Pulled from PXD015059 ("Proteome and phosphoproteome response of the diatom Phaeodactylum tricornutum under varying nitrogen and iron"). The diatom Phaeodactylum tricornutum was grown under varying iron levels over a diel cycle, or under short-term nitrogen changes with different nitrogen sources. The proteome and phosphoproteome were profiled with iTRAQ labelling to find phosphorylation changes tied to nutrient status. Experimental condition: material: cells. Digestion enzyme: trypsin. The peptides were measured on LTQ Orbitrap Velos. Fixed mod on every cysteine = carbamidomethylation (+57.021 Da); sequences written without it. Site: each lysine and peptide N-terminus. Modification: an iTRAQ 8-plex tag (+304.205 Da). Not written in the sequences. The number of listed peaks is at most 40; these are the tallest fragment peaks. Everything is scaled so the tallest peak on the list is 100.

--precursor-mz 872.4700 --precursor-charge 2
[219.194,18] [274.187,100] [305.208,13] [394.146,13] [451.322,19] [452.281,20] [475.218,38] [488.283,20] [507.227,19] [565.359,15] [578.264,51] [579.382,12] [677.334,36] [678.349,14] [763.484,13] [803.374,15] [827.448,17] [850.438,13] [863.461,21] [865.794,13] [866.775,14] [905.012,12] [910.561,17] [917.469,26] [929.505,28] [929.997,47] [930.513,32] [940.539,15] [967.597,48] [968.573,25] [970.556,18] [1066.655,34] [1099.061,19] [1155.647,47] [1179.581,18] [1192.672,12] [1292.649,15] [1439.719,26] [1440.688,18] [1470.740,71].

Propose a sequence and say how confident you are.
{"FLFDLSGGDVDVR": "firm, 99%"}

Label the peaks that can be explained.
y2	274.187
y4	488.283
y9	917.469
y12	1292.649
b1	452.281
b2	565.359
b5	940.539
b11	1470.740
precursor-18(2+)	863.461

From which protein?
Uncharacterized protein (PHATRDRAFT_49578, B7GB38), residues 95 to 107.

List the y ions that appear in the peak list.
y2, y4, y9 and y12.